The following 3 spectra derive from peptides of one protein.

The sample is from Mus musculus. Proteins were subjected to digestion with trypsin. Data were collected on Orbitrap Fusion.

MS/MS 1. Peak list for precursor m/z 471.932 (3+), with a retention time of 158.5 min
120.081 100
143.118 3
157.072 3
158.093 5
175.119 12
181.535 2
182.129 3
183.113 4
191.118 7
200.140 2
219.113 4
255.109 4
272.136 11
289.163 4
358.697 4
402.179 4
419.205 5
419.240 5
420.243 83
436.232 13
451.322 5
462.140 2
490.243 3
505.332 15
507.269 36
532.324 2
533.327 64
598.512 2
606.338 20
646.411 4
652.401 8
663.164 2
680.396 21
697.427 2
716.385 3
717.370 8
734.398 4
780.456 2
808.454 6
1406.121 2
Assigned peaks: 175.119 is y1 | 289.163 is y2 | 436.232 is y3 | 507.269 is y4 | 606.338 is y5 | 734.398 is y6 | 420.243 is b1 | 533.327 is b2 | 680.396 is b3 | 808.454 is b4 | 158.093 is y1-17 | 272.136 is y2-17 | 419.205 is y3-17 | 490.243 is y4-17 | 717.370 is y6-17 | 505.332 is a2 | 652.401 is a3 | 780.456 is a4 | 191.118 is internal-AF-28 | 219.113 is internal-AF | 120.081 is imm F
Peptide matches:
1. [TMTpro]-DLFQVAFNR (0.99)

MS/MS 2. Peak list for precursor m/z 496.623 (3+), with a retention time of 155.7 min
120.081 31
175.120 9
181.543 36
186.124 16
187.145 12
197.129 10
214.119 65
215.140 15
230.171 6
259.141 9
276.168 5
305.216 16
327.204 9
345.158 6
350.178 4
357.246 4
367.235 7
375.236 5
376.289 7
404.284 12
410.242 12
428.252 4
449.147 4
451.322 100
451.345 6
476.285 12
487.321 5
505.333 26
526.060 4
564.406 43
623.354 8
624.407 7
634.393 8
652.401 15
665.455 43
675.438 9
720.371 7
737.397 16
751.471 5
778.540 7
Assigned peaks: 175.120 is y1 | 276.168 is y2 | 375.236 is y3 | 476.285 is y4 | 623.354 is y5 | 737.397 is y6 | 404.284 is b1 | 505.333 is b2 | 652.401 is b3 | 751.471 is b4 | 259.141 is y2-17 | 720.371 is y6-17 | 487.321 is b2-18 | 634.393 is b3-18 | 376.289 is a1 | 624.407 is a3 | 120.081 is imm F | 305.216 is cleaved tag
Peptide matches:
1. [TMTpro]-VTFVNFTVTR (0.99)

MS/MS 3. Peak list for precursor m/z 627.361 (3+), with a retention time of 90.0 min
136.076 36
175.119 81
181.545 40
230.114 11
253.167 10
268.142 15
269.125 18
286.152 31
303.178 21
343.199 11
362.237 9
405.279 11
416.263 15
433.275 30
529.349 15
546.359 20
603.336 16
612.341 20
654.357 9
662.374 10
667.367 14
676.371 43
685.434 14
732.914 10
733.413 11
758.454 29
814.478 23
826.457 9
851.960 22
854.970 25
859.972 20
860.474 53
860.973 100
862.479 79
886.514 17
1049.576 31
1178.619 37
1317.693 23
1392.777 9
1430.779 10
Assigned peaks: 175.119 is y1 | 303.178 is y2 | 416.263 is y3 | 529.349 is y4 | 758.454 is y6 | 886.514 is y7 | 1049.576 is y8 | 1178.619 is y9 | 362.237 is b1 | 433.275 is b2 | 546.359 is b3 | 612.341 is b8^2 | 676.371 is b9^2 | 732.914 is b10^2 | 286.152 is y2-17 | 1317.693 is y10-17 | 1430.779 is y11-17 | 685.434 is b4-17 | 814.478 is b5-17 | 603.336 is b8-18^2 | 667.367 is b9-18^2 | 405.279 is a2 | 230.114 is internal-QT | 343.199 is internal-TQL | 136.076 is imm Y | 733.413 is b10^2 isotope
Peptide matches:
1. [TMTpro]-GAIREYQTQLIQR (0.99)

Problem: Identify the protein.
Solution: Cytoplasmic dynein 1 heavy chain 1 (Dync1h1, Q9JHU4).